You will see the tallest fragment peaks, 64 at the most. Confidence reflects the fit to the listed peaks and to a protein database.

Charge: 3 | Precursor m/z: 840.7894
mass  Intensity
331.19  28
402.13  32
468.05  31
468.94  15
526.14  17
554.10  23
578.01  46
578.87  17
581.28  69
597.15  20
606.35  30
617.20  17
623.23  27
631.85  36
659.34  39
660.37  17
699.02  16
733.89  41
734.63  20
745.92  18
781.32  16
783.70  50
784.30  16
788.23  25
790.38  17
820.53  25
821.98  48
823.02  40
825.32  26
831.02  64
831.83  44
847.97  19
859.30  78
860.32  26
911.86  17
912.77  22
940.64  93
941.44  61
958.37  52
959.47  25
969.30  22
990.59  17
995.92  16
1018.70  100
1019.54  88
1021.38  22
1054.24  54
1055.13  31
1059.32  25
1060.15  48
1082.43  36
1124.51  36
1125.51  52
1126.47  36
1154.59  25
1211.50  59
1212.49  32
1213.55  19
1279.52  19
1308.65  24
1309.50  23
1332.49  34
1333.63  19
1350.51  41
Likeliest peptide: AVNQAGVGKPSDLAGPVVAETRPGTK as its M+1 isotope (confidence 90%)
Modifications: none | Calculated monoisotopic mass: 2518.3503 Da | Share of listed intensity explained: 50% | Stretches of unproven order: A1-V2, G6-V7, P10-D12, L13-A14, P16-V17, T21-R22, P23-K26
Labelled peaks: [(402.13, "y4"), (659.34, "y6 +TR"), (788.23, "y7 +E"), (859.30, "y8 +A"), (958.37, "y9 +V"), (1154.59, "y11 +PV"), (1211.50, "y12 +G"), (606.35, "y12 2+"), (847.97, "y17 2+"), (911.86, "y18 2+ +K"), (940.64, "y19 2+ +G"), (1018.70, "y21 2+ +GV"), (1054.24, "y22 2+ +A"), (745.92, "y23 3+ +Q"), (783.70, "y24 3+ +N"), (825.32, "b9"), (1124.51, "b12 +PSD"), (1308.65, "b14 +LA"), (781.32, "b17 2+ +GPV"), (831.02, "b18 2+ +V"), (1059.32, "b22 2+"), (790.38, "y16-H2O 2+"), (623.23, "b7-NH3"), (821.98, "b18-H2O 2+"), (660.37, "y6 13C"), (860.32, "y8 13C"), (959.47, "y9 13C"), (1212.49, "y12 13C"), (1309.50, "b14 13C")]

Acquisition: Protein cleavage by trypsin. These are CID spectra. Fragments were measured at unit resolution, so match them within 0.5 m/z.